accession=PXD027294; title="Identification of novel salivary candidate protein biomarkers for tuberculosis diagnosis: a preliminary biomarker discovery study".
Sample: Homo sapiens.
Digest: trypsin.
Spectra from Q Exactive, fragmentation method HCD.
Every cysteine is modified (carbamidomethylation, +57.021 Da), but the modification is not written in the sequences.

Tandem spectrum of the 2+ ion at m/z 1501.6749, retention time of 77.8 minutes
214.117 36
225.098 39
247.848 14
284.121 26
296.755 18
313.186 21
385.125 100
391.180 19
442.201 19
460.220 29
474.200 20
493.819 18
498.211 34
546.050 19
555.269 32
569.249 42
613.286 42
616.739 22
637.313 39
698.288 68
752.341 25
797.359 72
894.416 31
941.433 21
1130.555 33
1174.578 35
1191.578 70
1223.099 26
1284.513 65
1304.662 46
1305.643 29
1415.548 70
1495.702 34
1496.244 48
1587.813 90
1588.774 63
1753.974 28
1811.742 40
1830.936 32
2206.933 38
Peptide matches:
  SHCIAEVENDEMPADLPSLAADFVES(fo)K [0.85]
Mods: formylation on S26 | Calculated mass: 3001.3321 Da | Mass error: +1.0 ppm | Bond coverage: 14 of 26 | Organism: Homo sapiens | Neutral mass: 3001.335 Da
Fragment assignments: y3 at 391.180, y5 at 637.313, y6 at 752.341, y8 at 894.416, y11 at 1191.578, y12 at 1304.662, b2 at 225.098, b3 at 385.125, b4 at 498.211, b5 at 569.249, b6 at 698.288, b7 at 797.359, b11 at 1284.513, b12 at 1415.548, b16 at 1811.742, int. PAD at 284.121, int. CIAE at 474.200